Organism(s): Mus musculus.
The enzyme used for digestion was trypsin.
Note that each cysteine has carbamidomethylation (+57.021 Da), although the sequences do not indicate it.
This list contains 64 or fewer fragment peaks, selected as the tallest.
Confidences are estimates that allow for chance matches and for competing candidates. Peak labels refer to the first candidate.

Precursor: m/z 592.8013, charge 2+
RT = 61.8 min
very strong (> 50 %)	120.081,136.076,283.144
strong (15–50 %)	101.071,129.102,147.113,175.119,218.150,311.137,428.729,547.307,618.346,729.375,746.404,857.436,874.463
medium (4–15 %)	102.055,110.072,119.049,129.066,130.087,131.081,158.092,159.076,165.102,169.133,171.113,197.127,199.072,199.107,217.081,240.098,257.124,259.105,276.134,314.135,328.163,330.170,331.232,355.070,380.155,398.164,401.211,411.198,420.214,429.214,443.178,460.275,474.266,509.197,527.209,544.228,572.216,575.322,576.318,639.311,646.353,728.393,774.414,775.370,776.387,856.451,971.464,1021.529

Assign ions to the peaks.
147.113 is y1 | 218.150 is y2 | 331.232 is y3 | 460.275 is y4 | 547.307 is y5 | 618.346 is y6 | 746.404 is y7 | 874.463 is y8 | 1021.529 is y9 | 311.137 is b2 | 129.102 is y1-H2O | 130.087 is y1-NH3 | 728.393 is y7-H2O | 729.375 is y7-NH3 | 856.451 is y8-H2O | 857.436 is y8-NH3 | 428.729 is y8-H2O++ | 283.144 is a2 | 411.198 is a3 | 131.081 is internal-AS-CO | 159.076 is internal-AS | 199.072 is internal-SE-H2O | 217.081 is internal-SE | 257.124 is internal-QQ | 276.134 is internal-FQ | 328.163 is internal-QQA | 101.071 is imm(Q) | 102.055 is imm(E) | 120.081 is imm(F) | 136.076 is imm(Y)

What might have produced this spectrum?
1. YFQQASELAK (99%)

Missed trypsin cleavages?
The peptide contains none.

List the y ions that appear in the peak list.
y1, y2, y3, y4, y5, y6, y7, y8 and y9.

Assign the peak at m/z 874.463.
Ion: y8. m/z: 874.463. Corresponds to the last 8 residues (QQASELAK), charge 1+.